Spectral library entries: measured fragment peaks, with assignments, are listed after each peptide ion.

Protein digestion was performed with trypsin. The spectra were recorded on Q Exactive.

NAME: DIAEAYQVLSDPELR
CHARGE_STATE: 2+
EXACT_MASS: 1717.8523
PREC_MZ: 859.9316
|m/z|RA (%)|ion|
|:-:|:-:|:-:|
|1290.677|25|y11+|
|1219.639|37|y10+|
|928.510|14|y8+|
|829.439|45|y7+|
|716.354|12|y6+|
|514.303|100|y4+|
|500.237|14|b5+|
|300.156|26|b3+|
|288.204|9|y2+|
|272.124|30|int. AEA|
|253.815|8||
|229.118|39|b2+|
|201.124|30|a2+|
|201.088|12|int. AE|
|185.130|6|int. IA|
|175.119|9|y1+|
|169.098|6||
|159.092|9||
$$$$
Assignment confidence: near certain, 99%

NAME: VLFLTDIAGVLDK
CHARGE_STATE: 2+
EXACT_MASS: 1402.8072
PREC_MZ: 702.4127
|m/z|RA (%)|ion|
|:-:|:-:|:-:|
|1191.658|40|y11+|
|1154.449|8||
|1044.596|31|y10+|
|931.508|57|y9+|
|891.511|4||
|830.457|22|y8+|
|823.165|3||
|822.828|3||
|786.126|3||
|785.453|3||
|785.139|3||
|715.432|16|y7+|
|670.376|3||
|602.351|22|y6+|
|572.304|3||
|561.349|4||
|561.014|3||
|557.289|4||
|531.311|21|y5+|
|512.366|3||
|456.243|3||
|445.319|3||
|375.224|21|y3+|
|360.228|34|b3+|
|357.175|5|int. DIAG|
|341.218|10|int. IAGV|
|330.165|4|int. LTD|
|315.206|14||
|262.139|12|y2+|
|261.160|27|int. LF|
|244.165|3||
|233.165|42|int. LF-CO|
|229.118|4|int. DI|
|227.175|3||
|215.139|5|int. LT|
|213.160|86|b2+|
|201.123|3|int. DI-CO|
|185.165|100|a2+|
|185.149|3||
|185.129|4|int. IA|
|175.119|4||
|171.112|4||
|159.092|3||
|157.134|3|int. IA-CO|
|157.097|3|int. GV|
|147.113|12|y1+|
|143.118|28||
|136.076|11||
|129.103|22|y1-H2O+|
|126.386|3||
|120.081|80|immonium F|
|102.056|4||
$$$$
Assignment confidence: near certain, 99%

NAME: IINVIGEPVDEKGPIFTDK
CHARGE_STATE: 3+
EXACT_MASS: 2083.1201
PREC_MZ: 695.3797
|m/z|RA (%)|ion|
|:-:|:-:|:-:|
|1531.752|18|y14+|
|1346.707|49|y12+ M+1|
|1345.709|44|y12+|
|1149.578|10|y10+|
|1034.548|28|y9+|
|929.986|49||
|929.482|11|y17++|
|872.462|11|y16++|
|864.450|10||
|823.431|56|y15++ M+1|
|822.923|32|y15++|
|777.417|24|y7+|
|766.387|30|y14++|
|673.355|56|y12++|
|588.312|7||
|569.296|6|int. PVDEK|
|514.273|6||
|510.252|11|y4+|
|440.286|28|b4+|
|412.292|8|a4+|
|391.037|6||
|384.225|8|int. NVIG|
|363.187|9|y3+|
|341.217|62|b3+|
|329.180|7||
|327.202|27|int. INV|
|312.155|11|int. PVD|
|300.155|6|int. IGE|
|284.124|6|int. GEP|
|262.139|6|y2+|
|233.163|5||
|228.134|21|int. IN|
|227.176|41|b2+|
|215.140|7||
|214.118|51|int. NV|
|199.180|100|a2+|
|197.128|6|int. PV|
|187.071|6|int. GE|
|186.124|38|int. KG|
|185.164|5||
|171.112|8|int. IG|
|169.133|9|int. PV-CO|
|159.092|5||
|147.113|12|y1+|
$$$$
Assignment confidence: near certain, 99%